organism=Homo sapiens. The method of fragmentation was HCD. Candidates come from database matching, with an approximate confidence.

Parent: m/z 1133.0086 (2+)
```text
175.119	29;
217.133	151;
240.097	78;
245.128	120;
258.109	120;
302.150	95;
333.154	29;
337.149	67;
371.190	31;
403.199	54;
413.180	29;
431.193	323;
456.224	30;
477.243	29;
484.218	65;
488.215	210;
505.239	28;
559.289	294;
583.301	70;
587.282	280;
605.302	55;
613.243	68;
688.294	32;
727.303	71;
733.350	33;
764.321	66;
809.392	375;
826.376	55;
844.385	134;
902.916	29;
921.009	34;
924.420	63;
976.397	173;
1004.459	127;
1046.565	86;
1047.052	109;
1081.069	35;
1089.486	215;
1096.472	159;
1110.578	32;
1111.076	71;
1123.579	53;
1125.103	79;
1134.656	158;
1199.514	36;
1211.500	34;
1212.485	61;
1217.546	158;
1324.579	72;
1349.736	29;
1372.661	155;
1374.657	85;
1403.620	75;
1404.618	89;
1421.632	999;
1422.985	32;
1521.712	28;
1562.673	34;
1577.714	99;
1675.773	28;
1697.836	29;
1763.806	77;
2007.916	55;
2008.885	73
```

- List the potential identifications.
    EQPFGEGVPLDGDDPEHIQW, confident

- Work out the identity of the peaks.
  PF-28 internal 217.13, b2-18 240.10, PF internal 245.13, b2 258.11, PFG internal 302.15, y2 333.15, b3-18 337.15, PFGE internal 431.19, PEHI internal 477.24, b4-18 484.22, PFGEG internal 488.22, y4 583.30, PFGEGV internal 587.28, PEHIQ internal 605.30, PLDGDD internal 613.24, b6 688.29, b7-18 727.30, y6 809.39, b8-18 826.38, b8 844.39, y7 924.42, y18^2+ 1004.46, y9 1096.47, y10 1211.50, y11 1324.58, y12-18 1403.62, y12-17 1404.62, y12 1421.63, y14 1577.71, y16 1763.81, y18 2007.92

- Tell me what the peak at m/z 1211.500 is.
  The signal at m/z 1211.500 corresponds to y10, namely the last 10 residues (DGDDPEHIQW), charge 1+.

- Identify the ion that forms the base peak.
  m/z: 1421.632 | Ion: y12 | Description: the last 12 residues (PLDGDDPEHIQW), charge 1+

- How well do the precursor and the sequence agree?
  The m/z calculates to 1133.0084, so the error is +0.2 ppm.